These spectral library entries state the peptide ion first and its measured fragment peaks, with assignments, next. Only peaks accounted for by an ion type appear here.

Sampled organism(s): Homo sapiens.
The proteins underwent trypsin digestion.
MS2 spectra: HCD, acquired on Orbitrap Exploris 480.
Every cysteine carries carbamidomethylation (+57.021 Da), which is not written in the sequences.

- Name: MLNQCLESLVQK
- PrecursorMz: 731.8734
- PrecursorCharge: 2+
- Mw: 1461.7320
m/z, I(rel), label
217.137, 100, a2
976.515, 60, y8
1218.619, 41, y10
816.489, 35, y7
703.401, 34, y6
245.132, 32, b2
275.172, 26, y2
574.358, 25, y5
1104.572, 23, y9
243.110, 20, int. NQ
374.241, 19, y3
258.144, 19, y2-NH3
1087.549, 16, y9-NH3
359.174, 15, b3
1201.598, 13, y10-NH3
257.162, 13, y2-H2O
228.135, 13, int. LN
201.124, 11, int. SL
487.329, 9, y4
$$$$
Certainty: 0.99

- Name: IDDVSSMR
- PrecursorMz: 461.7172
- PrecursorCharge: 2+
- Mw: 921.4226
m/z, I(rel), label
809.347, 100, y7
694.320, 76, y6
480.225, 50, y4
579.295, 39, y5
175.119, 34, y1
104.053, 32, Imm-M
344.147, 28, b3
201.124, 28, a2
229.118, 24, b2
393.192, 12, y3
$$$$
Certainty: 0.99

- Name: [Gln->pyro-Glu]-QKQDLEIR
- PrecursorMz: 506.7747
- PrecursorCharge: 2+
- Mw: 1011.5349
m/z, I(rel), label
175.121, 100, y1
645.356, 95, y5
773.411, 85, y6
288.203, 67, y2
240.135, 60, b2
530.330, 54, y4
756.382, 41, y6-NH3
417.247, 40, y3
498.264, 39, precursor-NH3(2+)
$$$$
Certainty: 0.99

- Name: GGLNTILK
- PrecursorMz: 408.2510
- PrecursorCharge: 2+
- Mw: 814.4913
m/z, I(rel), label
86.097, 100, Imm-L/I
199.181, 53, int. IL-CO
588.372, 35, y5
227.176, 28, int. IL
147.113, 20, y1
87.055, 17, a2
260.197, 14, y2
143.118, 12, int. GL-CO
571.348, 10, y5-NH3
130.086, 9, y1-NH3
701.456, 9, y6
115.050, 8, b2
474.329, 8, y4
129.102, 7, y1-H2O
329.182, 6, int. LNT
228.135, 6, b3
570.361, 4, y5-H2O
171.112, 4, int. GL
216.099, 4, int. NT
373.281, 4, y3
311.174, 3, int. LNT-H2O
$$$$
Certainty: 0.90